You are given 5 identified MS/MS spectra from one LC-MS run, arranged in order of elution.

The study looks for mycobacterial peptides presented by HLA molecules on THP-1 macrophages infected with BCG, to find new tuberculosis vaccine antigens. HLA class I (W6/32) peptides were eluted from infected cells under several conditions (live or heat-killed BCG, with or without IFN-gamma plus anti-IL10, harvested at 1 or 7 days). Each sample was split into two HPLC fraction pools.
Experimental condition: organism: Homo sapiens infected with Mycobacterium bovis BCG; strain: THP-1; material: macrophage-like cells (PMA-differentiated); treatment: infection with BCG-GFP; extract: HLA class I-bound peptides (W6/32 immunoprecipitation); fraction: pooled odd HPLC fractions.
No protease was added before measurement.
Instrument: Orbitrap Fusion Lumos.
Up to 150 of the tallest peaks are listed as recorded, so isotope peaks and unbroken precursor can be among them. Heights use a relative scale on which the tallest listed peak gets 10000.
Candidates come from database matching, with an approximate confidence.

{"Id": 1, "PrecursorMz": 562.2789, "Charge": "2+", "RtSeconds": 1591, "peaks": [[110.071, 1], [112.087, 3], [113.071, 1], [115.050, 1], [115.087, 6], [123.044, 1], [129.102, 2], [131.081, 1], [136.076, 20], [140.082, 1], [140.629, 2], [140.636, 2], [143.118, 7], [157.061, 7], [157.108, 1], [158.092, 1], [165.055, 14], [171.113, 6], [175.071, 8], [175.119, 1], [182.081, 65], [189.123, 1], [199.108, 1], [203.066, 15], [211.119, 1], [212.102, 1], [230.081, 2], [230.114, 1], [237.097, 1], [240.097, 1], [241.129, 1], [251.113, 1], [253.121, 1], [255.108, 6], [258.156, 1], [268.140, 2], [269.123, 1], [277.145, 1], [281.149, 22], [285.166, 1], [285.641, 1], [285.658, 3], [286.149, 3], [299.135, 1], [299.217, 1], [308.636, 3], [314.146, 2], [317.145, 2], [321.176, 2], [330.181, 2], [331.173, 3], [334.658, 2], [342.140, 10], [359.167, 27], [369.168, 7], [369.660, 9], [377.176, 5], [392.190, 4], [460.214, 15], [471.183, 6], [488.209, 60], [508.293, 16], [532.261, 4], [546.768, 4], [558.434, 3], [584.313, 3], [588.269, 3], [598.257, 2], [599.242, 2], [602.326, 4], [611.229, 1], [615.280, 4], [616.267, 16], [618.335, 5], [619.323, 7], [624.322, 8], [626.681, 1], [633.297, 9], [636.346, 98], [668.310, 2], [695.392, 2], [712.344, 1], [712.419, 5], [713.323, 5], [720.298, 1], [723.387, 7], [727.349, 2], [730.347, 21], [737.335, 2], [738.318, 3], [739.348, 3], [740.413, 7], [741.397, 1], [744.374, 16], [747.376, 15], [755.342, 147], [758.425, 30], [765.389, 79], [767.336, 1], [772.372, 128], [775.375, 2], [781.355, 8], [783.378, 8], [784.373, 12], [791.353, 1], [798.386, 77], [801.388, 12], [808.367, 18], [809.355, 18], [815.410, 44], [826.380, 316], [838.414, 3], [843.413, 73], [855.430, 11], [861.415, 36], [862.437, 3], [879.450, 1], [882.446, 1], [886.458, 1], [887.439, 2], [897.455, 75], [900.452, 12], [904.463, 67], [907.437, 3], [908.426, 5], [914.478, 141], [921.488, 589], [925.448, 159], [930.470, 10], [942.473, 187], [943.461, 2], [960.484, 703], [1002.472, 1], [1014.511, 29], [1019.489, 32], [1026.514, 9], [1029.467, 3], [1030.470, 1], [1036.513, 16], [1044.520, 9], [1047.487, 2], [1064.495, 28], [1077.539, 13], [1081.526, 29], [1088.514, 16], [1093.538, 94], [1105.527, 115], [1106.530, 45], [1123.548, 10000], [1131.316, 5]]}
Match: SDREQRAVY
Reliability: fairly confident, 90%
Other possibilities: none close
Bond coverage: 8 of 8
Ions assigned:
1123.548 parent
921.488 y7
826.380 b7-NH3
942.473 b8
925.448 b8-NH3
755.342 b6-NH3
914.478 a8
772.372 b6
636.346 y5
765.389 y6
843.413 b7
904.463 y7-NH3
182.081 y1
488.209 b4
815.410 a7
1019.489 y8-NH3
359.167 b3
281.149 y2
136.076 immonium Y
1036.513 y8
508.293 y4
616.267 b5
744.374 a6
203.066 b2
460.214 a4
747.376 y6-H2O
342.140 b3-NH3
175.071 a2
619.323 y5-NH3
471.183 b4-NH3
331.173 a3
112.087 immonium R-NH3
308.636 b5^2+
599.242 b5-NH3
598.257 b5-H2O

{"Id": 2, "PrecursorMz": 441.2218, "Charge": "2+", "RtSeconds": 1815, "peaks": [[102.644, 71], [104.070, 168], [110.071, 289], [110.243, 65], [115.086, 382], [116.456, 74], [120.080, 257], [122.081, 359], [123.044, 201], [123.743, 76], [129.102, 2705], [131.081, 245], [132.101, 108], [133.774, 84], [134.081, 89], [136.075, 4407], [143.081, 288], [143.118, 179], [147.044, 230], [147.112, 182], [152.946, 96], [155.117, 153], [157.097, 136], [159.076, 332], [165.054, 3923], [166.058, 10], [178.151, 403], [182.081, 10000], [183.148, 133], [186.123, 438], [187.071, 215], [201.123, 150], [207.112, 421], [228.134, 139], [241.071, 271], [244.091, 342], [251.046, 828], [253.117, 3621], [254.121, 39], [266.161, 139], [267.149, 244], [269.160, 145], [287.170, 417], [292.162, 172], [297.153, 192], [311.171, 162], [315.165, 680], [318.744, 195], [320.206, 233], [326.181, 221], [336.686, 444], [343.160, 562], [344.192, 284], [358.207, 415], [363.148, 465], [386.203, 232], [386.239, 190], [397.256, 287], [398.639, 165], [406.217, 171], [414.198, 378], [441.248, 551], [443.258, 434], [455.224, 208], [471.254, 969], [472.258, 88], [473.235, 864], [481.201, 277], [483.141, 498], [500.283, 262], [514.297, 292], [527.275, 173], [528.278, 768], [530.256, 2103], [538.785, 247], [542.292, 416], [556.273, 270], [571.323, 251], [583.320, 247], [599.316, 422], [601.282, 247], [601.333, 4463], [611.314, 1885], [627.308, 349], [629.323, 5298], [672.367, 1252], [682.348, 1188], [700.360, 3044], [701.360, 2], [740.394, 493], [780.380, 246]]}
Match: TGKGEGVAY
Reliability: confident, 99%
Other possibilities: none close
Bond coverage: 8 of 8
Ions assigned:
182.081 y1
629.323 b7
136.075 immonium Y
253.117 y2
700.360 b8
129.102 internal GV-CO
530.256 b6
611.314 b7-H2O
672.367 a8
682.348 b8-H2O
473.235 b5
315.165 b7^2+
343.160 internal GEGV
186.123 internal GK
287.170 b3
244.091 internal GEG
159.076 b2
344.192 b4
780.380 y8
131.081 a2
326.181 b4-H2O
187.071 internal GE
455.224 b5-H2O
269.160 b3-H2O
228.134 internal GVA
157.097 internal GV
254.121 y2 13C
701.360 b8 13C

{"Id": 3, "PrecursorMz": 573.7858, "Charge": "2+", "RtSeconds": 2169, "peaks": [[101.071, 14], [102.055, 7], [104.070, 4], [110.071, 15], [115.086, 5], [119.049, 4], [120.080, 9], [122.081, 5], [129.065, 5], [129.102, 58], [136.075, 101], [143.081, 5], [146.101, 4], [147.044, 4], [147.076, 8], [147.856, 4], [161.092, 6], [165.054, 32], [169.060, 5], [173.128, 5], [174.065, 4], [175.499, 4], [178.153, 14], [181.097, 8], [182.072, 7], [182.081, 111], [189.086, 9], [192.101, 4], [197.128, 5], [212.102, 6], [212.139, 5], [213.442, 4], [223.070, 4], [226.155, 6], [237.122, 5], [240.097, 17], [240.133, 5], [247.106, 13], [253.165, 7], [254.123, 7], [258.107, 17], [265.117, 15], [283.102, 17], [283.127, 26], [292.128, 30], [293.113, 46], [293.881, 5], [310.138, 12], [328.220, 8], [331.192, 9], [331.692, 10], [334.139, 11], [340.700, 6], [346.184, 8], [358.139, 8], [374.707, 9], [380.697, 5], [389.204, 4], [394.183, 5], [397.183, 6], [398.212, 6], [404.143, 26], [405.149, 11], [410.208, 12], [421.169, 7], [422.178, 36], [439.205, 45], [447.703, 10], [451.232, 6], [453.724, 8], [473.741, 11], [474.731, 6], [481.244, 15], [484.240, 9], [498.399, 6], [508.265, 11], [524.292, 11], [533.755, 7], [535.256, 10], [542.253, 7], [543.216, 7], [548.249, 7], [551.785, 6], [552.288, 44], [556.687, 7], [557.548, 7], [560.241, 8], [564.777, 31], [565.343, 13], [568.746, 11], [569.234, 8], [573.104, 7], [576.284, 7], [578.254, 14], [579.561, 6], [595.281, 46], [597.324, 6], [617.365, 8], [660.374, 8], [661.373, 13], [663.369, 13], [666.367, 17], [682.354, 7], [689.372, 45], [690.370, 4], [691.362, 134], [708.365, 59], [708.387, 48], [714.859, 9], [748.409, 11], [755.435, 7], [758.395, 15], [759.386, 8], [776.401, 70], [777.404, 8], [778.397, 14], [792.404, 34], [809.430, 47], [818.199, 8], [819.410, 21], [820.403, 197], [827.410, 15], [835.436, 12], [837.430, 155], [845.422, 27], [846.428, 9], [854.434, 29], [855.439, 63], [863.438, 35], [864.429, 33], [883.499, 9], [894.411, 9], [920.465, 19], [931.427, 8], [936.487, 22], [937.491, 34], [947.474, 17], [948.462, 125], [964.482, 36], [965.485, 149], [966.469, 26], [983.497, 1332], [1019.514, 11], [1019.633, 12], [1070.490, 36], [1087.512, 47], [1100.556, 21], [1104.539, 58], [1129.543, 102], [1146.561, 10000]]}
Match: (pyro)-QGNRLREQY
Reliability: fairly confident, 90%
Other possibilities: none close
Bond coverage: 7 of 8
Ions assigned:
1146.561 parent
820.403 b7-NH3
837.430 b7
965.485 b8
691.362 b6-NH3
948.462 b8-NH3
182.081 y1
136.075 immonium Y
708.365 y5
708.387 b6
293.113 y2-NH3
595.281 y4
439.205 b4
552.288 b5
422.178 b4-NH3
937.491 a8
564.777 parent-H2O^2+
292.128 y2-H2O
819.410 b7-H2O
283.102 b3
947.474 b8-H2O
481.244 y7-NH3^2+
101.071 immonium Q
578.254 y4-NH3
410.208 b7-H2O^2+
310.138 y2
524.292 a5
535.256 b5-NH3
346.184 b6-NH3^2+
421.169 y3-H2O
102.055 immonium E
474.731 b8-NH3^2+
169.060 b2

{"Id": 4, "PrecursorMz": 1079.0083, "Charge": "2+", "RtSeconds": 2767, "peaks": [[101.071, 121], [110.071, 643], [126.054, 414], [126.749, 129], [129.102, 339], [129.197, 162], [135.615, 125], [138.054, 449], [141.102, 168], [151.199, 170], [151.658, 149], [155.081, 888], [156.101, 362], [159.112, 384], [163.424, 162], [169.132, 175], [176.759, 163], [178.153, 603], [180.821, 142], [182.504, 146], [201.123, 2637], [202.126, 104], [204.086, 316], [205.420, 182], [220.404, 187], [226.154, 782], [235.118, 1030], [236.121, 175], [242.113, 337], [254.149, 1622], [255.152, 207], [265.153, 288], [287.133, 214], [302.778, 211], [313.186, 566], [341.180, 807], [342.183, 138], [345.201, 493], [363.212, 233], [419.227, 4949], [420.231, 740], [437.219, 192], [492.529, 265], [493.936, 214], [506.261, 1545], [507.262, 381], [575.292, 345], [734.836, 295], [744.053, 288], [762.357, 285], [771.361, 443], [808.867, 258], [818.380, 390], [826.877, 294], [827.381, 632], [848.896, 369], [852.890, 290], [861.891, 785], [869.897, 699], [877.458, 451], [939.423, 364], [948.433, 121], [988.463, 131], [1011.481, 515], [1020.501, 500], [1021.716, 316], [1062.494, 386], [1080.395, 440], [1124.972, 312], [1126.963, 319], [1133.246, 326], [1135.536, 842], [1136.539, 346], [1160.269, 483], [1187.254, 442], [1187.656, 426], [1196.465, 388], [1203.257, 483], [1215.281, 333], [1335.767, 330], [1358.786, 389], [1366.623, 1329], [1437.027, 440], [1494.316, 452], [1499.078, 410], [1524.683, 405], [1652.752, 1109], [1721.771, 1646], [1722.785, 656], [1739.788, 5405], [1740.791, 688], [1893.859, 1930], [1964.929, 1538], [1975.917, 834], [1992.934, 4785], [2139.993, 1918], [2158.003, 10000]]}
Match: HPKPDTTVSGDTETGQSPGVF
Reliability: fairly confident, 90%
Other possibilities: none close
Bond coverage: 9 of 20
Ions assigned:
419.227 y4
1721.771 b17-NH3
506.261 y5
235.118 b2
1135.536 b11
420.231 y4 13C
869.897 b17^2+
1722.785 b17-NH3 13C
110.071 immonium H
1020.501 b10
345.201 b3-H2O
507.262 y5 13C
1136.539 b11 13C
575.292 b5
265.153 y2
762.357 b15^2+
363.212 b3
236.121 b2 13C
101.071 immonium Q

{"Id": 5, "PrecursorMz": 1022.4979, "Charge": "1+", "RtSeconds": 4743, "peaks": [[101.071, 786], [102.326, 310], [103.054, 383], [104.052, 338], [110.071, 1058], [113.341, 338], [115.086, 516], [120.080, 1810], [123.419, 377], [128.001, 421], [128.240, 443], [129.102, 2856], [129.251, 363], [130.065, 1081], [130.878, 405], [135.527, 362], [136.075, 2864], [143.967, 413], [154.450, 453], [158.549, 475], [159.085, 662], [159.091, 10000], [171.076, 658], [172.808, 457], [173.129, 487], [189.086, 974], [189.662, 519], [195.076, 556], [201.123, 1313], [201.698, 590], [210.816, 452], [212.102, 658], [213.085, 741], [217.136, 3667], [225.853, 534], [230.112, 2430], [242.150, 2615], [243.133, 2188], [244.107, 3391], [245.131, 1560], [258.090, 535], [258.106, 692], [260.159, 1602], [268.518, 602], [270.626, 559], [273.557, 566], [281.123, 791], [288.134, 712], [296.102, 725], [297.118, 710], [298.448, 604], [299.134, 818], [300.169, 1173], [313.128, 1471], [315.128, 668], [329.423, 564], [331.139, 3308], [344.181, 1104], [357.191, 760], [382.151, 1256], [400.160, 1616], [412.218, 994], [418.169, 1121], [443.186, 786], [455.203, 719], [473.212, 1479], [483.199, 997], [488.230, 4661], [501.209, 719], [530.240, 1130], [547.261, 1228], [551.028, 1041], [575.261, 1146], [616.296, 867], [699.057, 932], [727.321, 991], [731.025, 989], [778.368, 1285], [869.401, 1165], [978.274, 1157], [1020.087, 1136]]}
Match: MLWGSSTQL
Reliability: fairly confident, 95%
Other possibilities: none close
Bond coverage: 4 of 8
Ions assigned:
159.091 immonium W
488.230 b4
217.136 a2
331.139 internal WGS
242.150 y2-H2O
260.159 y2
245.131 b2
313.128 internal WGS-H2O
778.368 y7
575.261 b5
418.169 internal WGSS
101.071 immonium Q
357.191 internal LWG
104.052 immonium M